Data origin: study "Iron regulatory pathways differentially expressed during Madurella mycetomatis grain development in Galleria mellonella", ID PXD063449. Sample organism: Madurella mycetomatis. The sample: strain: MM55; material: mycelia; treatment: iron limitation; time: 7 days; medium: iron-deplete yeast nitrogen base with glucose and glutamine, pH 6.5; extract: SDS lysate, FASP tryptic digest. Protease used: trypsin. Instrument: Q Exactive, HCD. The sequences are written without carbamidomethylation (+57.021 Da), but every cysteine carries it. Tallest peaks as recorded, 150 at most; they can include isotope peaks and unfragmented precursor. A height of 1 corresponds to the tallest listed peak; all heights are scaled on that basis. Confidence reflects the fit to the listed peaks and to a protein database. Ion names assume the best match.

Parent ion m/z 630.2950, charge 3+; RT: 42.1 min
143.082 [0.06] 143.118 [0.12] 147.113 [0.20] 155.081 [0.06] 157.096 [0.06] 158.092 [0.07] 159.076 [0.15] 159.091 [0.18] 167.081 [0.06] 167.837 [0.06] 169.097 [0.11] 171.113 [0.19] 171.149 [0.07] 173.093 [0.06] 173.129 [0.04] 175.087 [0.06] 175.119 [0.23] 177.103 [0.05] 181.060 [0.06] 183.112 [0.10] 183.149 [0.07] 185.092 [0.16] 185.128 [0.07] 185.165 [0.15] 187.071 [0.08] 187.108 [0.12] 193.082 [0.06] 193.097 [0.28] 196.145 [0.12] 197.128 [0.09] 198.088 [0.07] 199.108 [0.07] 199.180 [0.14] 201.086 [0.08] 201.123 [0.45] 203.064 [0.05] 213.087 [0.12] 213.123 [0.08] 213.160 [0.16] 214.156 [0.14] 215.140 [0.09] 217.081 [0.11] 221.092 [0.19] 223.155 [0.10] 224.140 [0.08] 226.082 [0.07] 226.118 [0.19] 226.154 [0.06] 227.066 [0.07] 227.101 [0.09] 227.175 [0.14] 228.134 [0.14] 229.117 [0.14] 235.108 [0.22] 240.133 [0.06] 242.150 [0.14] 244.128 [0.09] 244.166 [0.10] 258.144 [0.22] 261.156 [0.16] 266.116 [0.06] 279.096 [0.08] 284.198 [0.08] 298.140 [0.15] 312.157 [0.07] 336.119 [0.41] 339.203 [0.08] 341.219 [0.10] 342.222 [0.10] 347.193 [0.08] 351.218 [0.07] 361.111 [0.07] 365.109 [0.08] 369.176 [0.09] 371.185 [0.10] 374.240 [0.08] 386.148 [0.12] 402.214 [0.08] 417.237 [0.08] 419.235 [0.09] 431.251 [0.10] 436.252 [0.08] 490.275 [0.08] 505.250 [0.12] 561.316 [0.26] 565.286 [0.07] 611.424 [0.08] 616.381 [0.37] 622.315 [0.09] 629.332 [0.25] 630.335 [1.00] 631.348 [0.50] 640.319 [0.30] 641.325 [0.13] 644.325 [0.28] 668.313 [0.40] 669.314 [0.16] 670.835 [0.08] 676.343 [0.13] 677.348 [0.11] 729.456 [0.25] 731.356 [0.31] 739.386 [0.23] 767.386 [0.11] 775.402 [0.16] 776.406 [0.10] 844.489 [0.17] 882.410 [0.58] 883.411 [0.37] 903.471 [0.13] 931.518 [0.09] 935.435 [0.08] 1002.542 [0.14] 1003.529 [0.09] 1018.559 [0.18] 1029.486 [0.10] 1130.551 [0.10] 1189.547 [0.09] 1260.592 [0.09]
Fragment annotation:
y1 +K: 147.113
y3 +AE: 347.193
y6 +PEA: 644.325
y7 +S: 731.356
b5: 505.250
b6 +Y: 668.313
b7 +V: 767.386
b8 +D: 882.410
b9 +F: 1029.486
y2-H2O: 258.144
a6: 640.319
a7: 739.386
a6 iso1: 641.325
b6 iso1: 669.314
b8 iso1: 883.411
Proposed peptide: SRGFGYVDFESPEAAEK
Reliability: high
Calculated mass: 1887.8639 Da
Precursor mass error: -0.4 ppm
Explained intensity: 21%
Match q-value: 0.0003
From protein: Nuclear localization sequence-binding protein (MMYC01_202858, A0A175WAX0)
Residues: 159-175
Organism: Madurella mycetomatis
Order not fixed by the main ion series: S1-G5, P12-A14, A15-E16
Likely interfering peptide: SAVVQVDAAPFR, 2+, precursor 630.34. Ions: b2 159.076, y1 175.119, y4 490.275, y5 561.316, y6 676.343, y8 903.471, y9 1002.542